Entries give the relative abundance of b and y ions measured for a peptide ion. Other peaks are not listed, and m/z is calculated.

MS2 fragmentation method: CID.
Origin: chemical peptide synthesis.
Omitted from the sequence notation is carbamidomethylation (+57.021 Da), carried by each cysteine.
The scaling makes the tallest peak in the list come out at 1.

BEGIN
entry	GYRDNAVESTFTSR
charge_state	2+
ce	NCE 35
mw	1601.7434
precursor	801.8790
m/z I Annotation
262.151 0.030 y2+
363.199 0.060 y3+
377.193 0.130 b3+
414.198 0.020 y7++
453.209 0.020 b8++
492.220 0.560 b4+
496.725 0.020 b9++
499.251 0.020 y9++
510.267 0.110 y4+
547.249 0.020 b10++
556.273 0.030 y10++
606.263 0.150 b5+
611.315 0.150 y5+
613.786 0.010 y11++
671.307 0.030 b12++
677.300 0.120 b6+
691.837 0.090 y12++
698.347 1.000 y6+
714.823 0.050 b13++
773.368 0.030 y13++
776.369 0.320 b7+
827.389 0.580 y7+
905.411 0.860 b8+
926.458 0.390 y8+
992.443 0.110 b9+
997.495 0.440 y9+
1093.491 0.220 b10+
1111.538 0.760 y10+
1226.565 0.420 y11+
1240.559 0.160 b11+
1341.607 0.090 b12+
1428.639 0.110 b13+
END

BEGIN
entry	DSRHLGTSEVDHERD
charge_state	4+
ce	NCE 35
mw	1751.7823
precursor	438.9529
m/z I Annotation
248.617 0.096 b4++
278.627 0.539 y4++
290.146 0.077 y2+
305.159 0.231 b5++
328.490 0.019 b9+++
333.670 0.135 b6++
336.141 0.115 y5++
359.167 0.096 b3+
361.512 0.231 b10+++
363.160 0.096 y9+++
382.167 0.115 y10+++
384.193 0.077 b7++
385.675 0.250 y6++
399.855 0.212 b11+++
419.188 0.500 y3+
419.862 0.577 y11+++
427.709 0.289 b8++
445.541 0.038 b12+++
465.548 0.038 y12+++
488.555 0.038 b13+++
492.231 0.365 b9++
493.712 0.269 y8++
496.226 0.558 b4+
517.582 0.115 y13+++
540.589 0.058 b14+++
541.765 0.423 b10++
544.236 0.404 y9++
546.592 0.096 y14+++
556.247 0.192 y4+
572.747 1.000 y10++
599.278 0.404 b11++
609.310 0.038 b5+
629.289 0.115 y11++
666.332 0.038 b6+
667.808 0.038 b12++
671.274 0.096 y5+
770.343 0.038 y6+
END

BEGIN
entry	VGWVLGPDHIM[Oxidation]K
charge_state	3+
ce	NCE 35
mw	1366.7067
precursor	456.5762
m/z I Annotation
157.097 0.069 b2+
343.176 0.207 b3+
378.689 0.121 y6++
407.232 0.638 y3+
442.245 0.121 b4+
463.742 0.121 y8++
513.276 0.517 y9++
537.790 0.017 b10++
544.291 0.034 y4+
555.329 0.155 b5+
606.316 1.000 y10++
611.308 0.379 b11++
612.350 0.034 b6+
634.826 0.983 y11++
813.392 0.034 y7+
END